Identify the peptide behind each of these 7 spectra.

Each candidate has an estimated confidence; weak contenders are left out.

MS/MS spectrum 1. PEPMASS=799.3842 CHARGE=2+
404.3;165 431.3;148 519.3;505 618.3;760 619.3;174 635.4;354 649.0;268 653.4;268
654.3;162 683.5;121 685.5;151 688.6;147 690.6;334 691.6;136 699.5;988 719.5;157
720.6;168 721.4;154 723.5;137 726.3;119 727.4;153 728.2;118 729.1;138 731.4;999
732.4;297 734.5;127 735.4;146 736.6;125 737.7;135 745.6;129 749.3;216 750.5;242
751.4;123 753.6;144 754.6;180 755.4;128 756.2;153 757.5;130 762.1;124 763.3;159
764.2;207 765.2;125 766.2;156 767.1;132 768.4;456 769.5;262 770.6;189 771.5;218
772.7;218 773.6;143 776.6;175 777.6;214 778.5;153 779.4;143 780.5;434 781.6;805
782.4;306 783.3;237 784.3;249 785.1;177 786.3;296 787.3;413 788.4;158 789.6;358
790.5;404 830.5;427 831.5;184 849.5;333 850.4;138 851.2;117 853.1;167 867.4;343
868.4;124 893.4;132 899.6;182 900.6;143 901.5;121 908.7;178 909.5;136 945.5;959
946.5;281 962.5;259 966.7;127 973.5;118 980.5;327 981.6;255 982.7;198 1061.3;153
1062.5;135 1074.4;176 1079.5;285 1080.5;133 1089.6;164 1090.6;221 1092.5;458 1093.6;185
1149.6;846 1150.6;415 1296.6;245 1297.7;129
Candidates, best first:
  AETFGFDVIVDDAAK 99%
Molecular formula: C72H108N16O25; Precursor mass error: -8.3 ppm
Fragment assignments: 404.3 is y4; 519.3 is y5 +D; 618.3 is y6 +V; 731.4 is y7 +I; 830.5 is y8 +V; 945.5 is y9 +D; 1092.5 is y10 +F; 1149.6 is y11 +G; 1296.6 is y12 +F; 649.0 is y12²⁺; 699.5 is y13²⁺ +T; 653.4 is b6; 768.4 is b7 +D; 867.4 is b8 +V; 980.5 is b9 +I; 1079.5 is b10 +V; 431.3 is b4-H2O; 635.4 is b6-H2O; 962.5 is b9-H2O; 790.5 is precursor-H2O²⁺; 619.3 is y6 isotope; 732.4 is y7 isotope; 769.5 is b7 isotope; 831.5 is y8 isotope; 868.4 is b8 isotope; 946.5 is y9 isotope; 981.6 is b9 isotope; 1080.5 is b10 isotope; 1093.6 is y10 isotope; 1150.6 is y11 isotope; 1297.7 is y12 isotope

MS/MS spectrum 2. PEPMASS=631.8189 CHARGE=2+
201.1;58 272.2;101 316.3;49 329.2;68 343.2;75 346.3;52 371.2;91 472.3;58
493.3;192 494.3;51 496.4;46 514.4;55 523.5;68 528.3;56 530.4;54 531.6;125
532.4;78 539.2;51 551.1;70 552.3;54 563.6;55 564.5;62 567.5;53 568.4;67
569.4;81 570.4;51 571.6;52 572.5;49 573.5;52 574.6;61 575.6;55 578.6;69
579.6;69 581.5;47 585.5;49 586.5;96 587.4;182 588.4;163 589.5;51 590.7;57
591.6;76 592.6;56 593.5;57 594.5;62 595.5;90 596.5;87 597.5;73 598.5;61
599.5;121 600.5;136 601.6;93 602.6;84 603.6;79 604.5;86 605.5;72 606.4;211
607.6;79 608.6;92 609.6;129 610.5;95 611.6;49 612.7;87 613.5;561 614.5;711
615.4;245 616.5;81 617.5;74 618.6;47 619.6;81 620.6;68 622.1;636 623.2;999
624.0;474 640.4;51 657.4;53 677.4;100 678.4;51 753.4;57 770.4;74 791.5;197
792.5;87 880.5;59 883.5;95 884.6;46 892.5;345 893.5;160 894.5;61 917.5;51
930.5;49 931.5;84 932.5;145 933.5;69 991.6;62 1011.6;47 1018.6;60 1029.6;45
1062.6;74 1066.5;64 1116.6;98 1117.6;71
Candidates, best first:
  AEAVTNAIM[Oxidation]QAK 99%
Molecular formula: C52H91N15O19S; Precursor mass error: -8.2 ppm
Fragment assignments: 346.3 is y3 +QAK; 493.3 is y4 +M[Oxidation]; 606.4 is y5 +I; 677.4 is y6 +A; 791.5 is y7 +N; 892.5 is y8 +T; 991.6 is y9 +V; 1062.6 is y10 +A; 272.2 is b3 +AEA; 371.2 is b4 +V; 472.3 is b5 +T; 586.5 is b6 +N; 657.4 is b7 +A; 770.4 is b8 +I; 917.5 is b9 +M[Oxidation]; 1116.6 is b11 +QA; 329.2 is y3-NH3; 587.4 is y11-H2O²⁺; 568.4 is b6-H2O; 569.4 is b6-NH3; 640.4 is b7-NH3; 753.4 is b8-NH3; 343.2 is a4; 623.2 is precursor-H2O²⁺; 494.3 is y4 isotope; 607.6 is y5 isotope; 678.4 is y6 isotope; 792.5 is y7 isotope; 893.5 is y8 isotope; 1117.6 is b11 isotope

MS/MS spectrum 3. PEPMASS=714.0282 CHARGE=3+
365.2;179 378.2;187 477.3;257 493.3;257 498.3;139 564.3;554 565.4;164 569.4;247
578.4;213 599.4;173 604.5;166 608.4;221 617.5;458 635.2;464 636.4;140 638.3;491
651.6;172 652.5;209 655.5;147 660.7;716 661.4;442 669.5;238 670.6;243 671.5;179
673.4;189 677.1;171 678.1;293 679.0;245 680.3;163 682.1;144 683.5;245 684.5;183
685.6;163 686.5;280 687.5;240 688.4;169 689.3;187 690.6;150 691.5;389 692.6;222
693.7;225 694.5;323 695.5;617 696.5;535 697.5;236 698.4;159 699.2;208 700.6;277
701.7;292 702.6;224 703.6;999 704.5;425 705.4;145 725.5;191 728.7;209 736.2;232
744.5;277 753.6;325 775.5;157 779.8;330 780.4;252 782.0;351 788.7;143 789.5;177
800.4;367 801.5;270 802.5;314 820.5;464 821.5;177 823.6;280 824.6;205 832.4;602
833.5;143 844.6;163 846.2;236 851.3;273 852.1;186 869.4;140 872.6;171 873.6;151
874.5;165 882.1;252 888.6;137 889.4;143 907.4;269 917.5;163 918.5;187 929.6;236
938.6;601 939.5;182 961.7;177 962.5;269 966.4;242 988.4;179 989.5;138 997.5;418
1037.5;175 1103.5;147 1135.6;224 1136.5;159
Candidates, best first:
  TYLVTLESPVADDTAAQFAK 99%
Molecular formula: C96H150N22O33; Precursor mass error: -5.0 ppm
Fragment assignments: 365.2 is y3 +FAK; 493.3 is y4 +Q; 564.3 is y5 +A; 635.2 is y6 +A; 736.2 is y7 +T; 851.3 is y8 +D; 966.4 is y9 +D; 1037.5 is y10 +A; 617.5 is y12²⁺ +PV; 660.7 is y13²⁺ +S; 725.5 is y14²⁺ +E; 782.0 is y15²⁺ +L; 832.4 is y16²⁺ +T; 882.1 is y17²⁺ +V; 938.6 is y18²⁺ +L; 378.2 is b3 +TYL; 477.3 is b4 +V; 578.4 is b5 +T; 691.5 is b6 +L; 820.5 is b7 +E; 907.4 is b8 +S; 1103.5 is b10 +PV; 753.6 is b14²⁺; 888.6 is b17²⁺ +AAQ; 997.5 is b19²⁺ +FA; 673.4 is b6-H2O; 802.5 is b7-H2O; 565.4 is y5 isotope; 636.4 is y6 isotope; 692.6 is b6 isotope; 821.5 is b7 isotope; 852.1 is y8 isotope

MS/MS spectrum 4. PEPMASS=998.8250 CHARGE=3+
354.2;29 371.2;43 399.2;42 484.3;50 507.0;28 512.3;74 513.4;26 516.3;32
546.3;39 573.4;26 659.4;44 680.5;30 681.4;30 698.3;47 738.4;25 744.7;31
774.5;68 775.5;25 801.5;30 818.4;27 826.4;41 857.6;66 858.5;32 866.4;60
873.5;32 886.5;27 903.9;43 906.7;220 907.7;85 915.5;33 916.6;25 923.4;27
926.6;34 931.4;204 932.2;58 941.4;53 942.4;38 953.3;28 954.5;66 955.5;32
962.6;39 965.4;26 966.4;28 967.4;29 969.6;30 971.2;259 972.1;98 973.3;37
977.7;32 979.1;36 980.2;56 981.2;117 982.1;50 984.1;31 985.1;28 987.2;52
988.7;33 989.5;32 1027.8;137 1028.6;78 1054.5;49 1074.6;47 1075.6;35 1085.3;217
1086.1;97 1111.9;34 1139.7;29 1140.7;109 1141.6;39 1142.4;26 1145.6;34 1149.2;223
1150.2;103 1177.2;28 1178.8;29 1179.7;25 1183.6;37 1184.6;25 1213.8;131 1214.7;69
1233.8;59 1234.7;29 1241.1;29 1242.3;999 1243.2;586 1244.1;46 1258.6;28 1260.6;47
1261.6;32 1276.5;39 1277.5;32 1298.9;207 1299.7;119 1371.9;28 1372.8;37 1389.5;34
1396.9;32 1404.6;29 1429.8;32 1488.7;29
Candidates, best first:
  LGDLIGEQDIEPLLQAANSDRDDAQAAR 90%
Molecular formula: C124H204N38O48; Precursor mass error: -5.3 ppm
Fragment assignments: 516.3 is y5; 1488.7 is y14; 906.7 is y17²⁺ +PLL; 971.2 is y18²⁺ +E; 1027.8 is y19²⁺ +I; 1085.3 is y20²⁺ +D; 1149.2 is y21²⁺ +Q; 1213.8 is y22²⁺ +E; 1242.3 is y23²⁺ +G; 1298.9 is y24²⁺ +I; 399.2 is b4; 512.3 is b5 +I; 698.3 is b7 +GE; 826.4 is b8 +Q; 941.4 is b9 +D; 1054.5 is b10 +I; 1183.6 is b11 +E; 513.4 is b5 isotope; 942.4 is b9 isotope; 1184.6 is b11 isotope

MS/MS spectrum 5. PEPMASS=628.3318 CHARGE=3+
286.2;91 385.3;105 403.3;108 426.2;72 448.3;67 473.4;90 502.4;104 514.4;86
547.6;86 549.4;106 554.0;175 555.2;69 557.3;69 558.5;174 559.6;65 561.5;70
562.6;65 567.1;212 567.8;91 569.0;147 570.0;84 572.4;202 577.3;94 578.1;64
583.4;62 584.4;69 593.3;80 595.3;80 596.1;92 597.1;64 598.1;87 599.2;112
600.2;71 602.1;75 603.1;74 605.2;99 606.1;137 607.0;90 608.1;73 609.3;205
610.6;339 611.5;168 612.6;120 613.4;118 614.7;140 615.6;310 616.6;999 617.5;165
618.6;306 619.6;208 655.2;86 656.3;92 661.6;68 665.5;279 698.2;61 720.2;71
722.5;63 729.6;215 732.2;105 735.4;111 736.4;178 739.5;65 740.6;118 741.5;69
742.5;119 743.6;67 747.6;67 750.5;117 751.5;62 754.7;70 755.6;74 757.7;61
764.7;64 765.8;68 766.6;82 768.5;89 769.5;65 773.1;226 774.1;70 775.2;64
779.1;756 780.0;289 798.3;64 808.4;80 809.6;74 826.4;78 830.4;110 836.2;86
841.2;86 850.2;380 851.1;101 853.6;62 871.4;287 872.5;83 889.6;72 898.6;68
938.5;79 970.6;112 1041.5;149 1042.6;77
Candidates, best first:
  [Gln->pyro-Glu]-QINSQTLGLDTLNVQQK 99%
Molecular formula: C80H135N23O29; Precursor mass error: -3.2 ppm
Fragment assignments: 403.3 is y3 +QQK; 502.4 is y4 +V; 616.6 is y5 +N; 473.4 is y8²⁺ +DTL; 558.5 is y10²⁺ +GL; 665.5 is y12²⁺ +TL; 773.1 is y14²⁺ +SQ; 426.2 is b4; 768.5 is b7 +QTL; 938.5 is b9 +GL; 750.5 is b7-H2O; 729.6 is y6 or y13²⁺; 830.4 is y15²⁺ or y7; 617.5 is y5 isotope

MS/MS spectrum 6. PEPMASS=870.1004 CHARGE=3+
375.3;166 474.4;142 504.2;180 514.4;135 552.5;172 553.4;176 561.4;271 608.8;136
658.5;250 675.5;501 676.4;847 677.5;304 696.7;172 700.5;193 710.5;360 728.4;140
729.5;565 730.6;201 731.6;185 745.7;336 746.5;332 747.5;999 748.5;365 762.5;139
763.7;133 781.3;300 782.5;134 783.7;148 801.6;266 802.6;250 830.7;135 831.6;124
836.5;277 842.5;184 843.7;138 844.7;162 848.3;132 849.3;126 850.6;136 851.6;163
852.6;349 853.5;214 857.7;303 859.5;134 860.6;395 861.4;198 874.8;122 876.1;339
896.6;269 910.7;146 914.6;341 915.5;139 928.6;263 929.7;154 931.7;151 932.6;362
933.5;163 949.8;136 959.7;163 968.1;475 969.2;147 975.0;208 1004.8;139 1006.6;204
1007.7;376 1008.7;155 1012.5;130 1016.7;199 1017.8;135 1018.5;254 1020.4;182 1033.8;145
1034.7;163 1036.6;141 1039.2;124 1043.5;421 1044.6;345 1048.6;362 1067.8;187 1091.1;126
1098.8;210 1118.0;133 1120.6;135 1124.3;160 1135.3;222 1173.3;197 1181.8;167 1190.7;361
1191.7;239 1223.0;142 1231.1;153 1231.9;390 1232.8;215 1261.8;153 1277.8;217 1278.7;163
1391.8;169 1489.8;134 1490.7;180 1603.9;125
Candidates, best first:
  LDIATGETIEFAEVLM[Oxidation]IANGEEVK 99%
Molecular formula: C114H186N26O41S; Precursor mass error: -7.5 ppm
Fragment assignments: 375.3 is y3 +EVK; 561.4 is y5 +GE; 675.5 is y6 +N; 746.5 is y7 +A; 859.5 is y8 +I; 1006.6 is y9 +M[Oxidation]; 783.7 is y14²⁺; 848.3 is y15²⁺ +E; 1098.8 is y20²⁺; 514.4 is b5; 700.5 is b7 +GE; 914.6 is b9 +TI; 1043.5 is b10 +E; 1261.8 is b12 +FA; 1489.8 is b14 +EV; 745.7 is b14²⁺; 1231.9 is b23²⁺; 729.5 is y7-NH3; 553.4 is b6-H2O; 896.6 is b9-H2O; 1173.3 is b22-H2O²⁺; 1190.7 is b11 or y22²⁺; 730.6 is y7-NH3 isotope; 915.5 is b9 isotope; 1044.6 is b10 isotope

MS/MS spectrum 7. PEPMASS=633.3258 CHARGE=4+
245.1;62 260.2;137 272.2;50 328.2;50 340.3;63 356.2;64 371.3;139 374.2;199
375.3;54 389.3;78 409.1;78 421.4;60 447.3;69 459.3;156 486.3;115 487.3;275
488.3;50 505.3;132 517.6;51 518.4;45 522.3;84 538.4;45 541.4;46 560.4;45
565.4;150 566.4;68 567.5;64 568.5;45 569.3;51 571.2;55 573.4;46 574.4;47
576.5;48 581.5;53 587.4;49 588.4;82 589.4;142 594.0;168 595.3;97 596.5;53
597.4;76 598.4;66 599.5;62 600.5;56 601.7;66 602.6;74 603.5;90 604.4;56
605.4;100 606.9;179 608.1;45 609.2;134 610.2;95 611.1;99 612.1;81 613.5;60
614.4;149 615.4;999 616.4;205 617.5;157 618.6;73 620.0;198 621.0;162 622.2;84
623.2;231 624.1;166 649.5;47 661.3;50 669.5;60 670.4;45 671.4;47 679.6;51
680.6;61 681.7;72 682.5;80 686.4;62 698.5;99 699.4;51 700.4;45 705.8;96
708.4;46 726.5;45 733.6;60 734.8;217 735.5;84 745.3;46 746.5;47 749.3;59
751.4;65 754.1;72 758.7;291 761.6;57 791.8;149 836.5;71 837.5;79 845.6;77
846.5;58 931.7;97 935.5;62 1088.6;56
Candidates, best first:
  SAVASAVAHQLHAAFLDGDFLHPR 99%
Molecular formula: C114H172N34O32; Precursor mass error: -5.4 ppm
Fragment assignments: 272.2 is y2 +PR; 409.1 is y3 +H; 522.3 is y4 +L; 669.5 is y5 +F; 705.8 is y19³⁺; 734.8 is y20³⁺ +S; 758.7 is y21³⁺ +A; 791.8 is y22³⁺ +V; 487.3 is b6; 931.7 is b19²⁺; 505.3 is y4-NH3; 615.4 is b19-H2O³⁺; 459.3 is a6; 488.3 is b6 isotope

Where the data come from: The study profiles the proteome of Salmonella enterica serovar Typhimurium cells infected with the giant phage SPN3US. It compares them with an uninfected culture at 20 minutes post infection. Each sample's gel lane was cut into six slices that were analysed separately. Proteins were cut into peptides with trypsin. Measurements were performed with LTQ Orbitrap Velos as the instrument. MS2 resolution: low (0.5 m/z tolerance).